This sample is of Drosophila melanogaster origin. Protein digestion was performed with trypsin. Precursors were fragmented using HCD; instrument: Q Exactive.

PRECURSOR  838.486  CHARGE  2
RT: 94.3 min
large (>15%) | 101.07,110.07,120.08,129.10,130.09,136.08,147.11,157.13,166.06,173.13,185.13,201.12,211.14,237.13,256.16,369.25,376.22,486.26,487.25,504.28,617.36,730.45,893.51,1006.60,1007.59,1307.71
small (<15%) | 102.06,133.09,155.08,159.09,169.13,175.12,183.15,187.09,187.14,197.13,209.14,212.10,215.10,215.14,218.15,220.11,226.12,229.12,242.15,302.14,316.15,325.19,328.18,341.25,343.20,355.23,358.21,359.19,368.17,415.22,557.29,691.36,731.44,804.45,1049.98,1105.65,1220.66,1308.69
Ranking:
1. LAALSDVLYLLQQTK (prob. 99%)
Modifications: none
Formula: C77H130N18O23
Calculated monoisotopic mass: 1674.9556 Da
Explained intensity: 65%
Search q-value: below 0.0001
Measured neutral mass: 1674.957 Da
Fragment matches: 101.07 [Q immonium]; 129.10 [y1-H2O]; 130.09 [y1-NH3]; 136.08 [Y immonium]; 147.11 [y1]; 157.13 [a2]; 173.13 [internal LS-CO]; 185.13 [b2]; 201.12 [internal LS]; 215.10 [internal DV]; 242.15 [internal LQ]; 256.16 [b3]; 302.14 [internal SDV]; 316.15 [internal LSD]; 328.18 [internal DVL]; 341.25 [a4]; 343.20 [internal AALS]; 355.23 [internal LLQ]; 358.21 [y3-H2O]; 359.19 [y3-NH3]; 369.25 [b4]; 376.22 [y3]; 415.22 [internal LSDV]; 486.26 [y4-H2O]; 487.25 [y4-NH3]; 504.28 [y4]; 617.36 [y5]; 730.45 [y6]; 893.51 [y7]; 1006.60 [y8]; 1105.65 [y9]; 1307.71 [y11]